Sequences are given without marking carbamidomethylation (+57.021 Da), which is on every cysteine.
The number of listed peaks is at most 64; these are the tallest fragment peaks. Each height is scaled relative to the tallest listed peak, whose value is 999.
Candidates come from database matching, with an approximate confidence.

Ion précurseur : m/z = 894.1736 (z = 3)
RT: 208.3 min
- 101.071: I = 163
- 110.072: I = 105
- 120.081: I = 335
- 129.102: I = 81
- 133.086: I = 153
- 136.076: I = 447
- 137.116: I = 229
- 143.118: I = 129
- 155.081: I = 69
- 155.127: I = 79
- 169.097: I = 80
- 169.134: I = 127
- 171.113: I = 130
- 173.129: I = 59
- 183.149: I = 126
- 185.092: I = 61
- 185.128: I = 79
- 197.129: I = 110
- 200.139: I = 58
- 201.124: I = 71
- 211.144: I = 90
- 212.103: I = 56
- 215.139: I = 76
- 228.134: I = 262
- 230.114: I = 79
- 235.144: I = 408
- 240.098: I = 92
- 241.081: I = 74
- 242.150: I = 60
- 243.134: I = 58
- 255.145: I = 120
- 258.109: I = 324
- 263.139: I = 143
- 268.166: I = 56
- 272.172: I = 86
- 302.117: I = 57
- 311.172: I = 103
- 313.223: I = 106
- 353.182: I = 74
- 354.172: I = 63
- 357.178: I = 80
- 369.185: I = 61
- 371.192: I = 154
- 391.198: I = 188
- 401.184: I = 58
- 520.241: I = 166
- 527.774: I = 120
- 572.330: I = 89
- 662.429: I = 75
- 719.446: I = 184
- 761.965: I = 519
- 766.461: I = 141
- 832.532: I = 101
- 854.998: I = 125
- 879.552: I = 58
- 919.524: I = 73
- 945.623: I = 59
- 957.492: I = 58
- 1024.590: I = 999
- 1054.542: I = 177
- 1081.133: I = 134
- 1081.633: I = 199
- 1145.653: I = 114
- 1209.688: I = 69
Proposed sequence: YVQELPLEADGALRFVLPAVLNPR (confidence 0.90)
PTMs: none | Formula: C124H198N32O34 | Precursor mass error: +9.0 ppm | Share of listed intensity explained: 73% | Measured neutral mass: 2679.499 Da
Peak labels:
| m/z | ion |
|---|---|
| 272.172 | y2 |
| 766.461 | y7 |
| 879.552 | y8 |
| 761.965 | y14++ |
| 854.998 | y16++ |
| 919.524 | y17++ |
| 1024.590 | y19++ |
| 1081.133 | y20++ |
| 1145.653 | y21++ |
| 1209.688 | y22++ |
| 263.139 | b2 |
| 391.198 | b3 |
| 520.241 | b4 |
| 255.145 | y2-NH3 |
| 369.185 | y3-NH3 |
| 235.144 | a2 |
| 143.118 | internal-AV-CO |
| 169.097 | internal-PA |
| 171.113 | internal-AV |
| 183.149 | internal-LP-CO |
| 185.128 | internal-AL |
| 200.139 | internal-VQ-CO |
| 211.144 | internal-LP |
| 212.103 | internal-NP |
| 215.139 | internal-EL-CO |
| 228.134 | internal-VQ |
| 230.114 | internal-QE-CO |
| 240.098 | internal-QE-H2O |
| 242.150 | internal-GAL |
| 243.134 | internal-EL |
| 258.109 | internal-QE |
| 268.166 | internal-PAV |
| 353.182 | internal-QEL-H2O |
| 357.178 | internal-VQE |
| 371.192 | internal-QEL |
| 101.071 | immonium Q |
| 120.081 | immonium F |
| 136.076 | immonium Y |
| 1081.633 | y20++ 13C |

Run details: Sample organism: Homo sapiens. Conditions of this sample: material: breast tumour tissue (FFPE) spiked with super-SILAC mix. Protein digestion was performed with trypsin. Spectra were acquired by HCD fragmentation.